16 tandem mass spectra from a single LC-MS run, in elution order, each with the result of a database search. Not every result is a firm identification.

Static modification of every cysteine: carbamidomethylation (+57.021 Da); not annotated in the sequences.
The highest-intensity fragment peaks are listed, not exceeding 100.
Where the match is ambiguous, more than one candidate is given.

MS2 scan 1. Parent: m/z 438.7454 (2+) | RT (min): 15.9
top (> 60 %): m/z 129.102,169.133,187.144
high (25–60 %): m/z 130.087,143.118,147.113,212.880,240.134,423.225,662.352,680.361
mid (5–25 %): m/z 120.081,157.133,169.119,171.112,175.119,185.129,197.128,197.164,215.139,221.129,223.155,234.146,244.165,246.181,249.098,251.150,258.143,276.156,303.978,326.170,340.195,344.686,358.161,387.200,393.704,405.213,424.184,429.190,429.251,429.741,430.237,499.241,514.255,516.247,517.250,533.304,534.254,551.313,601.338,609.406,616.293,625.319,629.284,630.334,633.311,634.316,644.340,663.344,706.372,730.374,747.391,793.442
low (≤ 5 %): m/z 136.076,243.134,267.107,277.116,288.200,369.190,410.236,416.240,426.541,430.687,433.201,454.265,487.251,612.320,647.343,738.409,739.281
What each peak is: 120.081 [imm(F)], 129.102 [y1-H2O], 130.087 [y1-NH3], 147.113 [y1], 169.133 [a2], 197.128 [b2], 215.139 [int IE-CO], 243.134 [int IE], 258.143 [y2-H2O], 276.156 [y2], 277.116 [int FE], 326.170 [b3], 405.213 [y3-H2O], 423.225 [y3], 429.741 [prec-H2O 2+], 430.237 [prec-NH3 2+], 454.265 [b4], 533.304 [y4-H2O], 534.254 [int EKFE], 551.313 [y4], 601.338 [b5], 662.352 [y5-H2O], 680.361 [y5], 730.374 [b6], 793.442 [y6]
Peptide candidates:
- T(-h2o)IEKFEK - 0.75
- TIE(-h2o)KFEK - 0.10
- TIEKFE(-h2o)K - 0.05

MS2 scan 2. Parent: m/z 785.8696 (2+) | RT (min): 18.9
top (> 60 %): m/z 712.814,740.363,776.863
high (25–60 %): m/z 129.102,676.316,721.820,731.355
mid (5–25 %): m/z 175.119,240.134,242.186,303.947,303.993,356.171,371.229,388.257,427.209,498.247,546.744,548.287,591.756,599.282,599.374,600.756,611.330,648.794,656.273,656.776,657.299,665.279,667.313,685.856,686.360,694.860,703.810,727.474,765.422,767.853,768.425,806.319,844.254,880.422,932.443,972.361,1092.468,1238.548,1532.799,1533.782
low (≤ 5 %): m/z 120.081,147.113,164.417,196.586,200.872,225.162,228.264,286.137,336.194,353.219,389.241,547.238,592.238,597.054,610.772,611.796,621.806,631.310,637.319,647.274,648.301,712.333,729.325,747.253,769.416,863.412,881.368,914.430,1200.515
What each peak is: 129.102 [y1-H2O], 147.113 [y1], 225.162 [b2-NH3], 242.186 [b2], 353.219 [b3-H2O], 371.229 [b3], 389.241 [y3], 591.756 [b9 2+], 592.238 [y9-NH3 2+], 599.374 [y5], 600.756 [y9 2+], 648.301 [b10 2+], 656.273 [y10-H2O 2+], 656.776 [y10-NH3 2+], 665.279 [y10 2+], 703.810 [b11-H2O 2+], 712.814 [b11 2+], 727.474 [y6], 729.325 [y11 2+], 776.863 [prec-H2O 2+], 844.254 [b6], 863.412 [y7-NH3], 972.361 [b7], 1200.515 [y9]
Peptide candidates:
- LKECCDKPLLEK, carrying a calcium ion in place of two protons (+37.947 Da) at an undetermined site - 0.90

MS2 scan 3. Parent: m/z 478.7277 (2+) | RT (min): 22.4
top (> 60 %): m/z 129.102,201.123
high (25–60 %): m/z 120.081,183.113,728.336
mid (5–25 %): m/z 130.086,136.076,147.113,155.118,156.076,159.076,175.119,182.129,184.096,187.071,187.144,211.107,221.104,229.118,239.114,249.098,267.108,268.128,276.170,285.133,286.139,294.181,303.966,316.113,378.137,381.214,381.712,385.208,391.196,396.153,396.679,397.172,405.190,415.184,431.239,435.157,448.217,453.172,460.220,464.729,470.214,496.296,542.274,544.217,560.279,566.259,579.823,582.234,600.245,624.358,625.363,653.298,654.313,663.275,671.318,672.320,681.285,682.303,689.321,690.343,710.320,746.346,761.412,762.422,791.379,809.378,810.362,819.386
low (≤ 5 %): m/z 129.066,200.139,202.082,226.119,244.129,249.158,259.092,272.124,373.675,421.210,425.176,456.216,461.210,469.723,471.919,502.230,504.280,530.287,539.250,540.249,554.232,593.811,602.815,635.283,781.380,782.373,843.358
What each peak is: 120.081 [imm(F)], 129.102 [y1-H2O], 130.086 [y1-NH3], 147.113 [y1], 201.123 [a2], 211.107 [b2-H2O], 229.118 [b2], 268.128 [b3-H2O], 276.170 [y2-H2O], 286.139 [b3], 294.181 [y2], 378.137 [int E(-h2o)EH], 397.172 [b4], 421.210 [y7 2+], 431.239 [y3], 469.723 [prec-H2O 2+], 470.214 [prec-NH3 2+], 542.274 [y4-H2O], 560.279 [y4], 653.298 [y5-H2O], 663.275 [b6], 671.318 [y5], 710.320 [y6-H2O], 728.336 [y6]
Peptide candidates:
- DLGE(-h2o)EHFK - 0.50
- DLGEE(-h2o)HFK - 0.20
- D(-h2o)LGEEHFK - 0.20

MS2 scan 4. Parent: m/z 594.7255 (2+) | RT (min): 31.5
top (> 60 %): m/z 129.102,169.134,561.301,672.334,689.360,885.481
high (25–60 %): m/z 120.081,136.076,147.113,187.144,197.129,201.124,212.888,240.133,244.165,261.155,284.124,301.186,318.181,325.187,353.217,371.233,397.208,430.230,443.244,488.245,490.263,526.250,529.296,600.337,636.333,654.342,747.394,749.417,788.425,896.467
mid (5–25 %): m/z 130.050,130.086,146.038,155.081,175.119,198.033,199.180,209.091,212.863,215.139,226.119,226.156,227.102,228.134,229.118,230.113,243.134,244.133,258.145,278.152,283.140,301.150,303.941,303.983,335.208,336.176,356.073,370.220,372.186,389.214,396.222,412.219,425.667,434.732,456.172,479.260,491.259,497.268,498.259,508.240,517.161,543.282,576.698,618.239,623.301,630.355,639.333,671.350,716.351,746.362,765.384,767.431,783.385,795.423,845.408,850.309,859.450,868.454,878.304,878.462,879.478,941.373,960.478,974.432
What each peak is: nothing assigned
Peptide candidates: unidentified

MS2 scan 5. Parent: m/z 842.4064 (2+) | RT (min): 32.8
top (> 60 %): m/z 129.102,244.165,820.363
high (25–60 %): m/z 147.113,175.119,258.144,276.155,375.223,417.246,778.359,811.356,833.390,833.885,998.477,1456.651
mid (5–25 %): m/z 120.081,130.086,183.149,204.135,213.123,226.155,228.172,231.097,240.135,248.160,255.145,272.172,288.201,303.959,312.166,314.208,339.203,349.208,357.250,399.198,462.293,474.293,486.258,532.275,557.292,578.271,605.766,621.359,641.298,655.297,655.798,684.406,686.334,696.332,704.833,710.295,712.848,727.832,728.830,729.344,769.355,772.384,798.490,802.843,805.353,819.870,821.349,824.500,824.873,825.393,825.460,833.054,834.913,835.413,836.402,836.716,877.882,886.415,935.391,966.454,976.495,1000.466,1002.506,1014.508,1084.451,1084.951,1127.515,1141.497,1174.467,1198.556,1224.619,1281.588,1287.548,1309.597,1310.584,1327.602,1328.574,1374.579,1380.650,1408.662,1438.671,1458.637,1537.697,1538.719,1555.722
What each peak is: 120.081 [imm(F)], 129.102 [y1-H2O], 130.086 [y1-NH3], 147.113 [y1], 228.172 [b2], 258.144 [y2-H2O], 276.155 [y2], 339.203 [b3-H2O], 375.223 [y3], 474.293 [y4], 486.258 [b4], 557.292 [b5], 605.766 [b10 2+], 621.359 [y5], 655.297 [b11 2+], 655.798 [y11-NH3 2+], 686.334 [b6], 704.833 [b12 2+], 728.830 [y12 2+], 769.355 [b13 2+], 772.384 [y6], 778.359 [y13 2+], 833.885 [prec-NH3 2+], 998.477 [y8], 1127.515 [y9], 1198.556 [y10], 1281.588 [a11], 1309.597 [b11], 1310.584 [y11-NH3], 1327.602 [y11], 1408.662 [b12], 1456.651 [y12], 1537.697 [b13], 1555.722 [y13]
Peptide candidates:
- KVEEAEPEEFVVEK and a sodium ion in place of a proton (+21.982 Da), position not fixed by the fragments - 0.90

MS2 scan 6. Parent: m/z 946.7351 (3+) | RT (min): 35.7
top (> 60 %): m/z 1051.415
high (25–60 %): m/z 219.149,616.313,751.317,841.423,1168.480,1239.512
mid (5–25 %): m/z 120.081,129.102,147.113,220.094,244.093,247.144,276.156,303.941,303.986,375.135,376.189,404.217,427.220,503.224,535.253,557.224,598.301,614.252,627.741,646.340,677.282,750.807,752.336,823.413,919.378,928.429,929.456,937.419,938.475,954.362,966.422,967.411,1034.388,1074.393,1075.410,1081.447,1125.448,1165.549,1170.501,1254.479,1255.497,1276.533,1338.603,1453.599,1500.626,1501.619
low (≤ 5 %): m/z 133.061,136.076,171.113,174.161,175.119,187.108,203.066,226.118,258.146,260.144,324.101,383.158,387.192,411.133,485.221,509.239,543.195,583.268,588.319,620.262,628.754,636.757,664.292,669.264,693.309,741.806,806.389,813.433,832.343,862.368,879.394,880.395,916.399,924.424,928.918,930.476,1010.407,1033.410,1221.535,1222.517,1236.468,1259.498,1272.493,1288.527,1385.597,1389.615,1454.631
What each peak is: 120.081 [imm(F)], 129.102 [y1-H2O], 147.113 [y1], 219.149 [a2], 247.144 [b2], 258.146 [y2-H2O], 276.156 [y2], 376.189 [b3], 387.192 [y3-NH3], 404.217 [y3], 427.220 [int PTLD], 535.253 [y4], 620.262 [y11 2+], 627.741 [b11-H2O 2+], 636.757 [b11 2+], 664.292 [y5], 741.806 [b13-H2O 2+], 750.807 [b13 2+], 751.317 [y6], 862.368 [y7-NH3], 879.394 [y7], 880.395 [y7 iso1], 966.422 [y8], 1074.393 [b9], 1081.447 [y9], 1168.480 [y10], 1239.512 [y11], 1254.479 [b11-H2O], 1272.493 [b11], 1338.603 [y12], 1385.597 [b12], 1453.599 [y13], 1500.626 [b13], 1501.619 [b13 iso1]
Peptide candidates:
- FVEN(deam)GCHDNPTLDVASDSQSEMQEK - 0.70
- FVENGCHDN(deam)PTLDVASDSQSEMQEK - 0.20

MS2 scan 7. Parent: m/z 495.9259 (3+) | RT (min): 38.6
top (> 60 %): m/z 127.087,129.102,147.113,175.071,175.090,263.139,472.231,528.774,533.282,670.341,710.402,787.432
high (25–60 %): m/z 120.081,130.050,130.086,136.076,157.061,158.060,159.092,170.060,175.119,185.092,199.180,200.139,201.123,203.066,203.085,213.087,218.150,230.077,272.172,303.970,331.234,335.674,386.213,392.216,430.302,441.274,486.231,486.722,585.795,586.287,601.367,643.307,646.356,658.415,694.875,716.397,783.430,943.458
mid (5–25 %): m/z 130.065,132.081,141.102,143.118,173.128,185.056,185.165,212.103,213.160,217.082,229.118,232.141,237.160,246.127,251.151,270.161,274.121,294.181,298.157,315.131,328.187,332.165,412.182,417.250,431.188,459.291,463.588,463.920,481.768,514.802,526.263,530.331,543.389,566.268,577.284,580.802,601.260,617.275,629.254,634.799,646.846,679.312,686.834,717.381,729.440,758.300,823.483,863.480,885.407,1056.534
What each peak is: 129.102 [y1-H2O], 130.086 [y1-NH3], 147.113 [y1], 159.092 [imm(W)], 200.139 [y2-H2O], 201.123 [y2-NH3], 218.150 [y2], 298.157 [b2-NH3], 315.131 [b5-NH3 2+], 328.187 [int DLV], 331.234 [y3], 430.302 [y4], 528.774 [y10 2+], 543.389 [y5], 577.284 [y11-H2O 2+], 586.287 [y11 2+], 629.254 [b5-NH3], 658.415 [y6], 670.341 [b12 2+], 729.440 [y7]
Peptide candidates:
- WKDTDE(-h2o)ADLVLAK - 0.50
- WKDT(-h2o)DEADLVLAK - 0.15
- WKD(-h2o)TDEADLVLAK - 0.10
- WKDTD(-h2o)EADLVLAK - 0.10

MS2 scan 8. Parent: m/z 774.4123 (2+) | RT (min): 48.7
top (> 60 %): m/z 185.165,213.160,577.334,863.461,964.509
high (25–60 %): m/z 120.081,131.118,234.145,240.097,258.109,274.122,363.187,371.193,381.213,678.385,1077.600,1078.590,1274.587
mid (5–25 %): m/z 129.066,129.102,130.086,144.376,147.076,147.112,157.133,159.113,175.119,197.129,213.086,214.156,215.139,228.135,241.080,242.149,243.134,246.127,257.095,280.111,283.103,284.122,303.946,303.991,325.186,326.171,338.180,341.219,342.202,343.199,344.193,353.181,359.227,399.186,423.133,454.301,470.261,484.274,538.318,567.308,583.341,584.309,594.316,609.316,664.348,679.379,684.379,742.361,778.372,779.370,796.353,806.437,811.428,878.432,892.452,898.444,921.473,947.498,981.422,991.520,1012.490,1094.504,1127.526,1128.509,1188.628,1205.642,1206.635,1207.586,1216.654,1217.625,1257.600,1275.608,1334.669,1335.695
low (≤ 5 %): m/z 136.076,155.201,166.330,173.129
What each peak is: 136.076 [imm(Y)], 175.119 [y1], 185.165 [a2], 213.160 [b2], 338.180 [y2], 341.219 [b3], 454.301 [b4], 796.353 [y6], 981.422 [y8], 1077.600 [b10-H2O], 1078.590 [b10-NH3], 1094.504 [y9], 1207.586 [y10]
Peptide candidates:
- IVQLLGQN(deam)EVDYR - 0.90
Chemical formula: C68H110N18O23
Theoretical neutral mass: 1546.7991 Da
Precursor mass error: +7.1 ppm
Intensity explained: 20%

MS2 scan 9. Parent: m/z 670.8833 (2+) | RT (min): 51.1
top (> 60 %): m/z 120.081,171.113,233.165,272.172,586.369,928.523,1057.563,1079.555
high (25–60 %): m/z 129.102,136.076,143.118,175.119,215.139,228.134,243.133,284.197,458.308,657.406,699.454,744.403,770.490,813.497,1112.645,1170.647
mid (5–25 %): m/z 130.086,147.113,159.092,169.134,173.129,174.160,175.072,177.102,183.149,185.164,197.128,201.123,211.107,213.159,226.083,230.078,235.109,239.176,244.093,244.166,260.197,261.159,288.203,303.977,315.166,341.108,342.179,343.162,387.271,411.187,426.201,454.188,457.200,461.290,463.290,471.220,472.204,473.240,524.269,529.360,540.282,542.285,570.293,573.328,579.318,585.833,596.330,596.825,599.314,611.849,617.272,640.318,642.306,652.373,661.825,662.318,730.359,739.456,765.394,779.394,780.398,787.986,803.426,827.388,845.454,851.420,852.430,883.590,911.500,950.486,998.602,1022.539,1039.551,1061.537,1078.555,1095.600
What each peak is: 143.118 [a2], 171.113 [b2], 175.119 [y1], 284.197 [b3], 288.203 [y2], 343.162 [int N(deam)NL], 387.271 [y3], 458.308 [y4], 472.204 [int LEN(deam)N], 585.833 [y11 2+], 586.369 [y6], 642.306 [b6], 699.454 [y7], 813.497 [y8], 911.500 [y9-NH3], 928.523 [y9], 1039.551 [y10-H2O], 1057.563 [y10], 1170.647 [y11]
Peptide candidates:
- AVLEN(deam)NLGAAVLR - 0.95
Chemical formula: C58H101N17O19
Theoretical neutral mass: 1339.7460 Da
Precursor mass error: +4.5 ppm
Intensity explained: 32%

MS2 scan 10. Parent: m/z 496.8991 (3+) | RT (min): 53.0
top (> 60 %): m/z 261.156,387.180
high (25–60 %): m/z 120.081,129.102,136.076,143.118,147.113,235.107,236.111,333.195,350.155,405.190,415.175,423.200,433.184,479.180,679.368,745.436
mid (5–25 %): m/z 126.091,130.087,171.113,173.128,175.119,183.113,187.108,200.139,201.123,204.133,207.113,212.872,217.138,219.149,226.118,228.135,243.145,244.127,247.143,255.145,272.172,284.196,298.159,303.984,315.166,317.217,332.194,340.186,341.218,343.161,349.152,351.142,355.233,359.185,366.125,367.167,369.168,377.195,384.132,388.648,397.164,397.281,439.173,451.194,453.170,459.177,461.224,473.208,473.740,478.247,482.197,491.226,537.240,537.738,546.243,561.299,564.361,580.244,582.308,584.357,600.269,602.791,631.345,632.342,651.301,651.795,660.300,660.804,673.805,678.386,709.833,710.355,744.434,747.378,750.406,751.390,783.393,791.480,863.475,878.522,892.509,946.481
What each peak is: 120.081 [imm(F)], 175.119 [y1], 255.145 [y2-NH3], 272.172 [y2], 491.226 [prec-NH3 3+], 584.357 [y5], 600.269 [y10 2+], 673.805 [y11 2+]
Peptide candidates:
- AAFTAFEEAQLPR and a calcium ion in place of two protons (+37.947 Da), position not fixed by the fragments - 0.40

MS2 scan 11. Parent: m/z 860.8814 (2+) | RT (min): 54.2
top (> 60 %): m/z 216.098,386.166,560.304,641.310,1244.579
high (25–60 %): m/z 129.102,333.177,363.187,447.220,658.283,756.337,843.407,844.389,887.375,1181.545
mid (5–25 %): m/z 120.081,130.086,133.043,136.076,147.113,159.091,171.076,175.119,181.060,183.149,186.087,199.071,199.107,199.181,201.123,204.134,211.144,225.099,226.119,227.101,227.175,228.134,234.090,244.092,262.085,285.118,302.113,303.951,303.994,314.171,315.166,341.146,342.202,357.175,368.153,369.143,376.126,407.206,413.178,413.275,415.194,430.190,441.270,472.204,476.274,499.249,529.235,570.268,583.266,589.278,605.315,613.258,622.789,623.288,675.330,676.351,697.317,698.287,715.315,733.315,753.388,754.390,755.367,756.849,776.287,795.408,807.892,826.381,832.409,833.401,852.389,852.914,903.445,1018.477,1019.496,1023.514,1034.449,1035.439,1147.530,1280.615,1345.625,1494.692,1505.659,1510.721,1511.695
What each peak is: 120.081 [imm(F)], 133.043 [imm(C(cam))], 136.076 [imm(Y)], 175.119 [y1], 199.071 [b2-NH3], 216.098 [b2], 376.126 [b3], 407.206 [y3], 570.268 [y4], 622.789 [y10 2+], 623.288 [y10 2+ iso1], 641.310 [y5], 756.337 [y6], 887.375 [y7], 1034.449 [y8], 1147.530 [y9], 1244.579 [y10], 1345.625 [y11], 1505.659 [y12]
Peptide candidates:
- SQCTPLFMN(deam)AYTMR - 0.99
Chemical formula: C73H113N19O23S3
Theoretical neutral mass: 1719.7419 Da
Precursor mass error: +3.7 ppm
Intensity explained: 27%

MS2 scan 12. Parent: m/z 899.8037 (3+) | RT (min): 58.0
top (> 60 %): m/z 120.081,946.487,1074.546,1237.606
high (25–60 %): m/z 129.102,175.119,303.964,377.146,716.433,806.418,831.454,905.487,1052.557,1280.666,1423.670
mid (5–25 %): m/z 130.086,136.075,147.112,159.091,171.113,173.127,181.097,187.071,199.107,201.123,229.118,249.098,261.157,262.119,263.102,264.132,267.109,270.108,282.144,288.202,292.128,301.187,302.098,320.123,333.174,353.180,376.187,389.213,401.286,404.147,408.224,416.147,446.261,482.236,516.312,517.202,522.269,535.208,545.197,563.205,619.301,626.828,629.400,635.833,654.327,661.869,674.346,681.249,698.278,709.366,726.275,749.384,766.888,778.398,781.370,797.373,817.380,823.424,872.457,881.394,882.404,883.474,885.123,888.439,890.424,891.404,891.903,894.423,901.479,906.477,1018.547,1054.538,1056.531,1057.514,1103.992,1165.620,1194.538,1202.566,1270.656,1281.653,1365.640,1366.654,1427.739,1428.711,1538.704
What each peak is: 120.081 [b2-H2O 2+], 129.102 [y1-H2O], 130.086 [y1-NH3], 147.112 [y1], 261.157 [y2], 376.187 [int FN(deam)L], 408.224 [y3], 522.269 [y4], 626.828 [b12-H2O 2+], 635.833 [b12 2+], 709.366 [b13 2+], 749.384 [y6], 766.888 [b14 2+], 806.418 [y7], 823.424 [b15 2+], 888.439 [b16-NH3 2+], 905.487 [y8], 946.487 [b17 2+], 1052.557 [y9], 1165.620 [y10], 1270.656 [b12], 1280.666 [y11], 1427.739 [y12]
Peptide candidates:
- KQKVEGTEPTTAFN(deam)LFVGNLNFNK - 0.90
Chemical formula: C122H189N31O38
Theoretical neutral mass: 2696.3810 Da
Precursor mass error: +3.1 ppm
Intensity explained: 32%

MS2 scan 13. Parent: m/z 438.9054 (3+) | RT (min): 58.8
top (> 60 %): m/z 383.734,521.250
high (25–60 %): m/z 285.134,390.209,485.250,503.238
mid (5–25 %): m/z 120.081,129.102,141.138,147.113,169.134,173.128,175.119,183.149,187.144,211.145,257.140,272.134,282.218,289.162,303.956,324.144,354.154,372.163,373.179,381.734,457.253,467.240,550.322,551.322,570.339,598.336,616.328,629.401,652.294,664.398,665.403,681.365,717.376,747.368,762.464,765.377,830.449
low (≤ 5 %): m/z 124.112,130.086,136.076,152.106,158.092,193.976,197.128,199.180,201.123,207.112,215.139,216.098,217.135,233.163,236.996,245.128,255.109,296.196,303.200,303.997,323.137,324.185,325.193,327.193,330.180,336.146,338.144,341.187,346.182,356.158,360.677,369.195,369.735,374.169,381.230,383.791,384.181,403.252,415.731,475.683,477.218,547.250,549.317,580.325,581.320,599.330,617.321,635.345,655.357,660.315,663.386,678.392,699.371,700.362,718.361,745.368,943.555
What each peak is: 120.081 [imm(F)], 158.092 [y1-NH3], 169.134 [int LT(-h2o)-CO], 173.128 [int SL-CO], 175.119 [y1], 197.128 [int LT(-h2o)], 201.123 [int SL], 216.098 [int TN], 257.140 [a2], 272.134 [y2-NH3], 285.134 [b2], 289.162 [y2], 341.187 [b6 2+], 346.182 [int IMT], 354.154 [b3-H2O], 372.163 [b3], 373.179 [y3-NH3], 390.209 [y3], 415.731 [y7 2+], 457.253 [a4], 467.240 [b4-H2O], 485.250 [b4], 503.238 [y4-H2O], 521.250 [y4], 570.339 [a5], 580.325 [b5-H2O], 598.336 [b5], 616.328 [y5-H2O], 681.365 [b6], 717.376 [y6], 830.449 [y7]
Peptide candidates:
- HFSLLT(-h2o)IMTNR - 0.80

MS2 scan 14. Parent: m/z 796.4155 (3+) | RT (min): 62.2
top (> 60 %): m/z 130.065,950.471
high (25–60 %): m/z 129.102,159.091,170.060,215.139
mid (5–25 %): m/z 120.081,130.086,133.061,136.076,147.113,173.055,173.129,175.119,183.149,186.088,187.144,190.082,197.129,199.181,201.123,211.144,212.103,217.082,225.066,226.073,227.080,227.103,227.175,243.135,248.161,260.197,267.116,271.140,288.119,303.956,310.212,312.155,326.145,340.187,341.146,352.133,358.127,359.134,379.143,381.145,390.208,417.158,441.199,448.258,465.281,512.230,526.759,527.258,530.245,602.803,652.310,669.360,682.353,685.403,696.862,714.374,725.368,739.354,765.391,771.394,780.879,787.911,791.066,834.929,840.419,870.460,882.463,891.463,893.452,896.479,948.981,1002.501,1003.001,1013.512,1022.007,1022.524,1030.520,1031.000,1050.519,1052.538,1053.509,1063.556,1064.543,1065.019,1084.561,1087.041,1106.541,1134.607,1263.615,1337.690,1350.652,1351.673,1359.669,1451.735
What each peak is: nothing assigned
Peptide candidates: not identified

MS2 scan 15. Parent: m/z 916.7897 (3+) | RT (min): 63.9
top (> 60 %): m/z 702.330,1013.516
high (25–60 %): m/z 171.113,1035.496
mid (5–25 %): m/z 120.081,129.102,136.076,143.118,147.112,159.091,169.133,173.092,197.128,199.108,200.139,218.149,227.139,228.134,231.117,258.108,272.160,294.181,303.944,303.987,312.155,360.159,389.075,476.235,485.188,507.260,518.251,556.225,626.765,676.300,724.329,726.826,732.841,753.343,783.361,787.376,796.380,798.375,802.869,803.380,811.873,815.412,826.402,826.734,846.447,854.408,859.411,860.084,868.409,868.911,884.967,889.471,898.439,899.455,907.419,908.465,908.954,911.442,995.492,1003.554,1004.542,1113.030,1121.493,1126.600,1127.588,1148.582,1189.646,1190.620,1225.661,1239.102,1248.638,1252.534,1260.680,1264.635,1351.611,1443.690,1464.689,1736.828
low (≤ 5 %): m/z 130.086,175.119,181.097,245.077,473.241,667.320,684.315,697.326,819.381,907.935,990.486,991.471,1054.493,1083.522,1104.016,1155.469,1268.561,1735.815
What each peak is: 129.102 [y1-H2O], 130.086 [y1-NH3], 143.118 [a2], 147.112 [y1], 159.091 [imm(W)], 169.133 [int PV-CO], 171.113 [b2], 173.092 [int AT], 181.097 [int TP-H2O], 197.128 [int PV], 199.108 [int TP], 200.139 [y2-H2O], 218.149 [y2], 231.117 [int VM], 272.160 [b3], 312.155 [int PVD], 476.235 [y4], 485.188 [int PEEE], 507.260 [y9 2+], 556.225 [int PEEEA], 684.315 [y6-H2O], 702.330 [y6], 753.343 [b14-H2O 2+], 798.375 [y7-NH3], 802.869 [b15-H2O 2+], 811.873 [b15 2+], 815.412 [y7], 826.402 [y22 3+], 826.734 [y22 3+ iso1], 859.411 [b16-H2O 2+], 860.084 [y23 3+], 868.409 [b16 2+], 868.911 [y16 2+], 898.439 [y8-H2O], 907.935 [b17-H2O 2+], 990.486 [y18 2+], 995.492 [b9-NH3], 1013.516 [y9], 1083.522 [y19 2+], 1126.600 [y10], 1225.661 [y11], 1239.102 [y22 2+], 1735.815 [b16], 1736.828 [y16]
Peptide candidates:
- VATPVDWKDGDSVMVLPTIPEEEAK, carrying a sodium ion in place of a proton (+21.982 Da) at an undetermined site - 0.90

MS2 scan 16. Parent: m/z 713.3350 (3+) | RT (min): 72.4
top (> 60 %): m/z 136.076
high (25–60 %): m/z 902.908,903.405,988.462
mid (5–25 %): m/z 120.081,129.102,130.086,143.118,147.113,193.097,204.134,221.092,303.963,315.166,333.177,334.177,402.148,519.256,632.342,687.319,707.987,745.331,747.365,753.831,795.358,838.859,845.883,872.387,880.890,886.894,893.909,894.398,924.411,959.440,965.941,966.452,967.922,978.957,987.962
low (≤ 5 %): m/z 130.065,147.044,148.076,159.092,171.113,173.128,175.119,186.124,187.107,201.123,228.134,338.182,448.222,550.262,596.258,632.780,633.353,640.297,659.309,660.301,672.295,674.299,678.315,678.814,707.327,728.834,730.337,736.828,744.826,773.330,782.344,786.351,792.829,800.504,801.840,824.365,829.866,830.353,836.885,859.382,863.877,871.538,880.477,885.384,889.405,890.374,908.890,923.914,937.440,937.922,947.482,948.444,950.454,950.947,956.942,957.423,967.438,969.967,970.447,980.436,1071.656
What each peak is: 120.081 [imm(F)], 129.102 [y1-H2O], 130.086 [y1-NH3], 136.076 [imm(Y)], 143.118 [int GI-CO], 147.113 [y1], 159.092 [imm(W)], 171.113 [int GI], 173.128 [int TV-CO], 186.124 [y2-H2O], 187.107 [y2-NH3], 193.097 [a2], 201.123 [int TV], 204.134 [y2], 221.092 [b2], 228.134 [int IN], 315.166 [y3-H2O], 333.177 [y3], 334.177 [b3], 448.222 [b4], 519.256 [y4], 632.342 [y5], 707.327 [prec-H2O 3+], 730.337 [y6-NH3], 747.365 [y6], 786.351 [y13-H2O 2+], 795.358 [y13 2+], 836.885 [y14-H2O 2+], 845.883 [y14 2+], 893.909 [y15-H2O 2+], 894.398 [y15-NH3 2+], 902.908 [y15 2+], 903.405 [y15 2+ iso1], 947.482 [y8], 950.454 [y16-H2O 2+], 950.947 [y16-NH3 2+], 959.440 [y16 2+], 978.957 [y17-H2O 2+], 987.962 [y17 2+], 988.462 [y17 2+ iso1]
Peptide candidates:
- YGINTTDIFQTVDLWEGK and a potassium ion in place of a proton (+37.956 Da), position not fixed by the fragments - 0.90

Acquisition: Species sampled: Homo sapiens. Sample conditions: run type: blank. Peptides were generated by digestion with trypsin. Recorded with HCD fragmentation (instrument: Q Exactive HF).